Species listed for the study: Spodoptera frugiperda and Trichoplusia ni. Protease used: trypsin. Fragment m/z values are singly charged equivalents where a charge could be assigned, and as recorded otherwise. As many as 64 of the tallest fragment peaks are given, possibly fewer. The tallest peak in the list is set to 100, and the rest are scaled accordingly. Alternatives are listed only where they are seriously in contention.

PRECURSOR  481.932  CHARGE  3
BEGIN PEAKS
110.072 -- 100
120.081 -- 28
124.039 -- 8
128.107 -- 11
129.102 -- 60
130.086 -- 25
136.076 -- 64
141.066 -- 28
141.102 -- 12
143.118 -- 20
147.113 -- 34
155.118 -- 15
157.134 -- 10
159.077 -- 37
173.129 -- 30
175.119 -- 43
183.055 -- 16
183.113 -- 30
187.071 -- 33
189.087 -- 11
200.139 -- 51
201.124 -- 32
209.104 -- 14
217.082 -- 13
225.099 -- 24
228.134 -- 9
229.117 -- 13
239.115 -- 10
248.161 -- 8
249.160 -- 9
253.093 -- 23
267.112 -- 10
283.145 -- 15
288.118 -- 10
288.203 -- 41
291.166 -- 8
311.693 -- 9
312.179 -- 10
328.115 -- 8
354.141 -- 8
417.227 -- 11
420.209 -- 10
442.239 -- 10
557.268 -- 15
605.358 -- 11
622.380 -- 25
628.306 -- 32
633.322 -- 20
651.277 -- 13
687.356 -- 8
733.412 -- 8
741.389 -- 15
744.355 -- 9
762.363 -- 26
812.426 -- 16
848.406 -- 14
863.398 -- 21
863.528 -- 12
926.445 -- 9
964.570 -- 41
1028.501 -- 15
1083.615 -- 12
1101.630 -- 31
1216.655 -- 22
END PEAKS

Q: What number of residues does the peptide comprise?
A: Residues: 12.

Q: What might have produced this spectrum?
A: NIDHTIQPPRPR, 99%

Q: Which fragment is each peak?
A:
175.119: y1
622.380: y5
311.693: y5++
863.528: y7
964.570: y8
1101.630: y9
1216.655: y10
228.134: b2
605.358: y5-NH3
733.412: y6-NH3
1083.615: y9-H2O
200.139: a2
354.141: int. DHT
110.072: imm H

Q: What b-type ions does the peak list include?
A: b2.

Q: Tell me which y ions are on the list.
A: y1, y5, y7, y8, y9 and y10.

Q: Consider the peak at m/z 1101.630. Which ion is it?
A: The ion at m/z 1101.630 is y9, corresponding to the last 9 residues (HTIQPPRPR), charge 1+.

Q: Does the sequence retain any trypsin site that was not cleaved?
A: Missed cleavages: none.